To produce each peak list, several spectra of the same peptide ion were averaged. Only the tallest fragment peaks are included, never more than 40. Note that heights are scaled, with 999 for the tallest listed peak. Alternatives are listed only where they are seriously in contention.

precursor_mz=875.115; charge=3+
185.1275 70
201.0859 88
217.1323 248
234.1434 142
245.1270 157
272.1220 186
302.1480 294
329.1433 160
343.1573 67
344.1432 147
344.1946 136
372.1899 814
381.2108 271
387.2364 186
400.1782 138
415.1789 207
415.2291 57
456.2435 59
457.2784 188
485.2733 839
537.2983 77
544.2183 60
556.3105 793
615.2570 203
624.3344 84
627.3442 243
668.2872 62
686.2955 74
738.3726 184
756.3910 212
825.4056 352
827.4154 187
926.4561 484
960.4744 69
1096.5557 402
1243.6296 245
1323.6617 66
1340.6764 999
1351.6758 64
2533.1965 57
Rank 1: Q[-17.0265]FLLAAEAIDDIPFGITSNSGVFSK
Certainty: 0.99
Molecular formula: C121H183N27O38 | Calculated monoisotopic mass: 2622.3217 Da | Intensity explained: 86% | Species: Mus musculus
Marked peaks:
185.1275 70 int. LA
201.0859 88 int. AE
217.1323 248 int. PF-CO
234.1434 142 y2
245.1270 157 int. PF
272.1220 186 int. AAE
302.1480 294 int. PFG
329.1433 160 ?
343.1573 67 int. AAEA
344.1432 147 int. IDD
344.1946 136 a3
372.1899 814 b3
381.2108 271 y3
387.2364 186 ?
400.1782 138 ?
415.1789 207 int. AIDD
415.2291 57 int. IPFG
456.2435 59 ?
457.2784 188 a4
485.2733 839 b4
537.2983 77 y5
544.2183 60 ?
556.3105 793 b5
615.2570 203 ?
624.3344 84 y6
627.3442 243 b6
668.2872 62 ?
686.2955 74 ?
738.3726 184 y7
756.3910 212 b7
825.4056 352 y8
827.4154 187 ?
926.4561 484 y9
960.4744 69 ?
1096.5557 402 y11
1243.6296 245 y12
1323.6617 66 y13-NH3
1340.6764 999 y13
1351.6758 64 ?
2533.1965 57 ?

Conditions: The origin of the sample is Mus musculus. Fragmented by HCD.